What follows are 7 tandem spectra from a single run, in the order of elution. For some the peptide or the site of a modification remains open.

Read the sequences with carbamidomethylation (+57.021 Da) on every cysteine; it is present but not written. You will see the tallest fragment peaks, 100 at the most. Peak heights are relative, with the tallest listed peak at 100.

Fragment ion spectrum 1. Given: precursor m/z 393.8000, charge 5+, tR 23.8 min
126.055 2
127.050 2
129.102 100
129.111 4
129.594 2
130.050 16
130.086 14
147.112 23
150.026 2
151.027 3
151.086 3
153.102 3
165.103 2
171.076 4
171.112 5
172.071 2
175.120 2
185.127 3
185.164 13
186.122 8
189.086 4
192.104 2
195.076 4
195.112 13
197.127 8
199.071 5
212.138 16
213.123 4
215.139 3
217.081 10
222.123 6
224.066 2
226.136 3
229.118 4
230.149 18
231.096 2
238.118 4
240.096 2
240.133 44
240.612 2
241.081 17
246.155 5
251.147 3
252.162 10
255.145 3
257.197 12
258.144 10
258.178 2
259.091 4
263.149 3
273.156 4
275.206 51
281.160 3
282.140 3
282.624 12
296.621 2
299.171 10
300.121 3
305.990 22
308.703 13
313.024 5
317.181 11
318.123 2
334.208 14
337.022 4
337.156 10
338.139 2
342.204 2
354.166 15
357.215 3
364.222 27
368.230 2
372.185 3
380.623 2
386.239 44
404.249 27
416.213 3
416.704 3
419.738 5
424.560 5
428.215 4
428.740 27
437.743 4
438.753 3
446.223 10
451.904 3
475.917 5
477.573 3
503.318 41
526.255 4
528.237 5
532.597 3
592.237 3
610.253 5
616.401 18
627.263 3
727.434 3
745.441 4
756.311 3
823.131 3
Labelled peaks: 129.102 is y1-18, 275.206 is y2, 386.239 is y3-18, 240.133 is internal EK-18, 503.318 is y4, 428.740 is y7-18^2, 404.249 is y3, 364.222 is y6-18^2, 147.112 is y1, 616.401 is y5, 230.149 is b2, 241.081 is internal EE-18, 212.138 is b2-18, 130.086 is y1-17, 308.703 is y5^2, 257.197 is y2-18, 317.181 is b3, 446.223 is b4, 258.144 is internal EK, 252.162 is y4^2, 299.171 is b3-18, 217.081 is internal SE, 199.071 is internal SE-18, 428.215 is b4-18, 213.123 is b2-17, 745.441 is y6, 171.076 is internal TS-18, 259.091 is internal EE, 229.118 is internal VE, 189.086 is internal TS, 437.743 is y7^2, 727.434 is y6-18, 416.704 is b7^2, 372.185 is internal EKN, 258.178 is y2-17, 231.096 is internal EE-28, 172.071 is internal NG, 129.594 is y2-17^2
Proposed sequence: KTSEEEKNGSEELVEKK as its M+1 isotope - 75%; or KTSEEEKN[Deamidated]GSEELVEKK - 15%
Species: Homo sapiens
Observed mass: 1963.964 Da (M+1 peak)

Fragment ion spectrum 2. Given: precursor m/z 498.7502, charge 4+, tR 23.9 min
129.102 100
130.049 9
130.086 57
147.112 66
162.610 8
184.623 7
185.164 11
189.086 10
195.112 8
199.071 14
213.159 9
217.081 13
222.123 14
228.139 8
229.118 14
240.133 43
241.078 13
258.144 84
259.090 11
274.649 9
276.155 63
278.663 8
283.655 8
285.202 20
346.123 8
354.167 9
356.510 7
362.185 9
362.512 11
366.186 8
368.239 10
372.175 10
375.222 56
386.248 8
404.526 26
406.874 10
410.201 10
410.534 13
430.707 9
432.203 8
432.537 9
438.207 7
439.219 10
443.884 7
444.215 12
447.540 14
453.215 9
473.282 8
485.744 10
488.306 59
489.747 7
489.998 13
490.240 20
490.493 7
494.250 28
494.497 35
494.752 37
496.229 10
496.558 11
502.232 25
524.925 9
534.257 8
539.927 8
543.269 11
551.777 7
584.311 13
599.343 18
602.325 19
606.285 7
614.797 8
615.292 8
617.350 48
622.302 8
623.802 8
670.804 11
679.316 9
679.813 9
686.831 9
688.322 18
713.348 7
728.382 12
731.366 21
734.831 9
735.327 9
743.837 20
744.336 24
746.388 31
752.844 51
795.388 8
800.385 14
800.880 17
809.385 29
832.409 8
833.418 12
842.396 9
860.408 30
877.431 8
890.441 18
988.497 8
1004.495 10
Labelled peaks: 129.102 is y1-18, 258.144 is y2-18, 147.112 is y1, 276.155 is y2, 488.306 is y4, 130.086 is y1-17, 375.222 is y3, 752.844 is b13^2, 617.350 is y5, 494.752 is b8^2, 494.497 is p-17^4, 746.388 is y6, 860.408 is b7, 809.385 is b14^2, 494.250 is p-18^4, 502.232 is b13^3, 744.336 is b13-17^2, 731.366 is b6, 285.202 is b2, 743.837 is b13-18^2, 602.325 is b5, 599.343 is y5-18, 688.322 is b12^2, 890.441 is y8, 800.880 is b14-17^2, 229.118 is internal VE, 800.385 is b14-18^2, 199.071 is internal SE-18, 217.081 is internal SE, 584.311 is b5-18, 833.418 is y7, 728.382 is y6-18, 259.090 is internal EE, 185.164 is internal LV-28, 1004.495 is y9, 368.239 is b3-18, 189.086 is internal TS, 372.175 is internal EEL, 686.831 is y12-18^2, 213.159 is internal LV, 430.707 is b7^2, 354.167 is internal EEL-18, 842.396 is b7-18, 679.813 is b12-17^2, 679.316 is b12-18^2, 623.802 is b11^2, 366.186 is b6^2, 228.139 is b4-18^2, 988.497 is b8, 615.292 is b11-17^2, 386.248 is b3, 614.797 is b11-18^2, 473.282 is b4, 539.927 is b14^3, 832.409 is a7, 346.123 is internal SEE, 551.777 is b9^2, 713.348 is b6-18, 184.623 is b3-18^2
Proposed sequence: RKTSEEEKNGSEELVEK - 99%
Formula: C81H138N24O34
Calculated monoisotopic mass: 1990.9807 Da
Species: Homo sapiens
Observed mass: 1990.972 Da

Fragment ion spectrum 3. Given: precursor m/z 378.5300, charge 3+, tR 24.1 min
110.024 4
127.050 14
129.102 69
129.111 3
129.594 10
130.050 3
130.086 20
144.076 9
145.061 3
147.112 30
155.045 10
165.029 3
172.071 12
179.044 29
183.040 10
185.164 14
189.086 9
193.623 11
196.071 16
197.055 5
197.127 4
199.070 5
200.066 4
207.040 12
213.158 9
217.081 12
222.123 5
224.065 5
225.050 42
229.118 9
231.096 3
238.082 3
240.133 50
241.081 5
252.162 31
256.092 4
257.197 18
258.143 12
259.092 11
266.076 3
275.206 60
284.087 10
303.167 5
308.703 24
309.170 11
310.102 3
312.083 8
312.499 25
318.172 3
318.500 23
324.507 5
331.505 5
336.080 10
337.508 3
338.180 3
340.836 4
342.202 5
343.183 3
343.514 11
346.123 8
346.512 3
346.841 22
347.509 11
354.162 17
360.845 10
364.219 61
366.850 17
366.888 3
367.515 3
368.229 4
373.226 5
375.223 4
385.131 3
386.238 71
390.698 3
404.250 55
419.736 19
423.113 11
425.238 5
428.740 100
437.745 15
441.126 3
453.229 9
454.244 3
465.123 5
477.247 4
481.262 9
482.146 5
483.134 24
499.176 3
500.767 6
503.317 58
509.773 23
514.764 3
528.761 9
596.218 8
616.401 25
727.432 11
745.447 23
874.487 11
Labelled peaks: 428.740 is y7-18^2, 386.238 is y3-18, 129.102 is y1-18, 364.219 is y6-18^2, 275.206 is y2, 503.317 is y4, 404.250 is y3, 240.133 is internal EK-18, 252.162 is y4^2, 147.112 is y1, 616.401 is y5, 308.703 is y5^2, 745.447 is y6, 509.773 is y9^2, 130.086 is y1-17, 257.197 is y2-18, 437.745 is y7^2, 185.164 is internal LV-28, 127.050 is internal GS-18, 217.081 is internal SE, 172.071 is b2, 258.143 is internal EK, 193.623 is y3-18^2, 259.092 is internal EE, 874.487 is y7, 727.432 is y6-18, 129.594 is y2-17^2, 155.045 is b2-17, 229.118 is internal VE, 189.086 is internal SE-28, 481.262 is y8^2, 144.076 is a2, 213.158 is internal LV, 346.123 is internal SEE, 500.767 is y9-18^2, 373.226 is y6^2, 241.081 is internal EE-18, 199.070 is internal SE-18, 342.202 is internal ELV, 499.176 is b5-18, 231.096 is internal EE-28, 145.061 is internal GS
Proposed sequence: NGSEELVEKK as its M+1 isotope - 90%
Formula: C47H81N13O19
Calculated monoisotopic mass: 1131.5772 Da
Species: Homo sapiens
Observed mass: 1132.568 Da (M+1 peak)

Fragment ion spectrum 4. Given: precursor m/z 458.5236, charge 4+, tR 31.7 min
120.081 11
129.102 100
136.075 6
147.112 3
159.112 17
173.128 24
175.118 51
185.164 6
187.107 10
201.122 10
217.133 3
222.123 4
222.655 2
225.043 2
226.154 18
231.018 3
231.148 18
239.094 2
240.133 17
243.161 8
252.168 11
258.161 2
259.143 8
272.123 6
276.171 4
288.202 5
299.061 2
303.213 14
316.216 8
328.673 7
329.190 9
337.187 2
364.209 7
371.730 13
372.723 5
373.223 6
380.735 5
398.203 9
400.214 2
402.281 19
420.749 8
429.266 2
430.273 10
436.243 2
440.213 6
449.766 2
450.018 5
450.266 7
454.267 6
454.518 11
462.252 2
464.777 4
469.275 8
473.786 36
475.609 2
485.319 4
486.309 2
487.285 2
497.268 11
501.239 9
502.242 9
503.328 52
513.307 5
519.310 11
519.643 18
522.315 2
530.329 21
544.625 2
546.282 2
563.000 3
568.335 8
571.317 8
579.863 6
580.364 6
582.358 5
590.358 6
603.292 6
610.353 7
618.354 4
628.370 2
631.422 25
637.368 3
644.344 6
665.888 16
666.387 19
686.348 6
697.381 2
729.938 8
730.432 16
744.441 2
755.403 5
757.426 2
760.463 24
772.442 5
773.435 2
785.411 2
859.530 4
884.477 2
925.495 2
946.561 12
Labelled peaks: 503.328 is y4, 175.118 is y1, 473.786 is y8^2, 631.422 is y5, 760.463 is y6, 173.128 is internal IS-28, 530.329 is y9^2, 666.387 is y12^2 iso1, 402.281 is y3, 226.154 is internal PK, 519.643 is y14^3 iso1, 159.112 is internal SV-28, 665.888 is y12^2, 303.213 is y2, 371.730 is y6-18^2, 946.561 is y8, 519.310 is y14^3, 120.081 is immonium F, 252.168 is y4^2, 497.268 is internal PKGDV, 454.518 is p-17^4 iso1, 187.107 is internal SV, 201.122 is internal IS, 430.273 is y7^2, 398.203 is internal PKGD, 729.938 is y13^2, 568.335 is y15^3, 259.143 is b2-17, 316.216 is y5^2, 243.161 is y4-18^2, 610.353 is internal PKGDVI, 328.673 is b6-17^2, 454.267 is p-17^4, 373.223 is b3, 580.364 is y10^2 iso1, 272.123 is internal GDV, 579.863 is y10^2, 772.442 is b7, 755.403 is b7-17, 380.735 is y6^2, 464.777 is y8-18^2, 859.530 is y7, 485.319 is y4-18, 276.171 is b2, 637.368 is y11^2, 486.309 is y4-17, 337.187 is b6^2, 744.441 is a7, 628.370 is y11-18^2, 258.161 is b2-18
Proposed sequence: KFPKGDVISVEKTVKR - 99%
Formula: C83H143N23O23
Calculated monoisotopic mass: 1830.0727 Da
Species: Homo sapiens
Observed mass: 1830.065 Da

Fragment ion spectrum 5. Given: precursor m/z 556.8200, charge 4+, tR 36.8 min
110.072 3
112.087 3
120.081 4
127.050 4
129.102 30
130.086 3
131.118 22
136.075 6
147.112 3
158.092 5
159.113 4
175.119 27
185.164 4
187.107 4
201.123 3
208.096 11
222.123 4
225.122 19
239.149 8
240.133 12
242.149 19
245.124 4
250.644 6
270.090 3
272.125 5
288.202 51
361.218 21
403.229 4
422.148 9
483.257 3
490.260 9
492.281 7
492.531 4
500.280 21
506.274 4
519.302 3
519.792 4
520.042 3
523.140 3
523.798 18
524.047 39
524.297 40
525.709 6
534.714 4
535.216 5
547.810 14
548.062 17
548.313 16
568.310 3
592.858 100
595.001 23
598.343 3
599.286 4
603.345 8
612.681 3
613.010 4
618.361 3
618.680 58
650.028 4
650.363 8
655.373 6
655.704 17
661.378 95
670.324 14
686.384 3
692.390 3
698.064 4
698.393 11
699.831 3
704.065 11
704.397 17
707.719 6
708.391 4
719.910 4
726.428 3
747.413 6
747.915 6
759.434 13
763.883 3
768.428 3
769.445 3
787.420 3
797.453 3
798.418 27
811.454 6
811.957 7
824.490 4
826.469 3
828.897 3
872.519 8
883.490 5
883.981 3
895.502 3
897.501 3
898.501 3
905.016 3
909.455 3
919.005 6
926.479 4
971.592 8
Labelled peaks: 592.858 is y11^2, 661.378 is y19^3, 618.680 is y18^3, 175.119 is y1, 595.001 is y17^3, 361.218 is y3, 242.149 is b2, 225.122 is b2-17, 704.397 is y20^3 iso1, 759.434 is y7, 704.065 is y20^3, 490.260 is y4, 872.519 is y8, 603.345 is y5, 971.592 is y9, 919.005 is y18-17^2, 158.092 is y1-17, 883.490 is y17-17^2, 719.910 is y13-17^2, 159.113 is internal VS-28, 245.124 is y2-17, 187.107 is internal VS, 112.087 is immonium R-17, 826.469 is y15-17^2, 768.428 is b8, 769.445 is y14-17^2
Proposed sequence: IQKAGGNVRDGRVLGVLEVSR as its M+1 isotope - 90%
Formula: C94H167N33O29
Calculated monoisotopic mass: 2222.2607 Da
Species: Homo sapiens
Observed mass: 2223.251 Da (M+1 peak)

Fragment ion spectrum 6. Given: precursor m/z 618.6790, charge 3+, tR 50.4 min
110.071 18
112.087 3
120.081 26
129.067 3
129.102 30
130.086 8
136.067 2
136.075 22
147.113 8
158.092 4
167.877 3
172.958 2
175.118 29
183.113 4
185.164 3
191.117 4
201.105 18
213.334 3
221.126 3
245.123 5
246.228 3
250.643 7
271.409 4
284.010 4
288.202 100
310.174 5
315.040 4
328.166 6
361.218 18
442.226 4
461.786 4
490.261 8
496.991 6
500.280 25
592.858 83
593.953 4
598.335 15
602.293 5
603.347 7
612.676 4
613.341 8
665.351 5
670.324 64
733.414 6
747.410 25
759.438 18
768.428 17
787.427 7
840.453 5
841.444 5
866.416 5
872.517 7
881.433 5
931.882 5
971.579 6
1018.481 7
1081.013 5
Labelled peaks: 592.858 is y11^2, 670.324 is b7, 175.118 is y1, 747.410 is b15^2, 361.218 is y3, 759.438 is y7, 490.261 is y4, 872.517 is y8, 603.347 is y5, 971.579 is y9, 840.453 is b17^2, 866.416 is b9-17, 245.123 is y2-17, 442.226 is b9^2, 612.676 is p-18^3, 158.092 is a3, 112.087 is immonium R-17, 129.067 is b2
Proposed sequence: AGGNVRDGRVLGVLEVSR - 99%
Formula: C77H136N28O25
Calculated monoisotopic mass: 1853.0231 Da
Species: Homo sapiens
Observed mass: 1853.015 Da

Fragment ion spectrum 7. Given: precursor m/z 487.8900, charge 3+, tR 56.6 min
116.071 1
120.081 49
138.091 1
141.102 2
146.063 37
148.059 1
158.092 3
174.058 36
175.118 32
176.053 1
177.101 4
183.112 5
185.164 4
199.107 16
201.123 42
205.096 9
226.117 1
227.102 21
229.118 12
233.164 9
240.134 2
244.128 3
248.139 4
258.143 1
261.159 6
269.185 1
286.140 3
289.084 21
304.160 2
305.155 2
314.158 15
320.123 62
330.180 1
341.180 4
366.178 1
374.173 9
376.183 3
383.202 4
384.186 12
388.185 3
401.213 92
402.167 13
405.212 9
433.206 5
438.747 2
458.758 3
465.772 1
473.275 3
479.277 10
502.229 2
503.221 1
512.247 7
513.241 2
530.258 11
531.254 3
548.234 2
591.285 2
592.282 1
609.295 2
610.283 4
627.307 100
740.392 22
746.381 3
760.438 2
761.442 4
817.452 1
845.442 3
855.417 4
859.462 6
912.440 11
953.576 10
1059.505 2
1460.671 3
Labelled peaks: 627.307 is y5, 401.213 is y3, 320.123 is internal FGD, 120.081 is immonium F, 201.123 is internal DL-28, 175.118 is y1, 740.392 is y6, 227.102 is internal PE, 199.107 is internal PE-28, 314.158 is y5^2, 229.118 is internal DL, 384.186 is y3-17, 530.258 is y4, 912.440 is y8, 233.164 is internal LF-28, 205.096 is internal FG, 512.247 is y4-18, 261.159 is internal LF, 433.206 is internal DLFG, 855.417 is y7, 177.101 is internal FG-28, 383.202 is y3-18, 610.283 is y5-17, 376.183 is internal DLF, 158.092 is y1-17, 286.140 is internal GDL, 304.160 is y2, 305.155 is y5-18^2, 1059.505 is y9, 609.295 is y5-18
Proposed sequence: [Carbamyl]-MDLFGDLPEPER - 99%
Formula: C63H96N16O22S
Calculated monoisotopic mass: 1460.6606 Da
Species: Homo sapiens
Observed mass: 1460.648 Da

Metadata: The sample under study is from Homo sapiens. Protease used: trypsin. MS/MS fragmentation: HCD.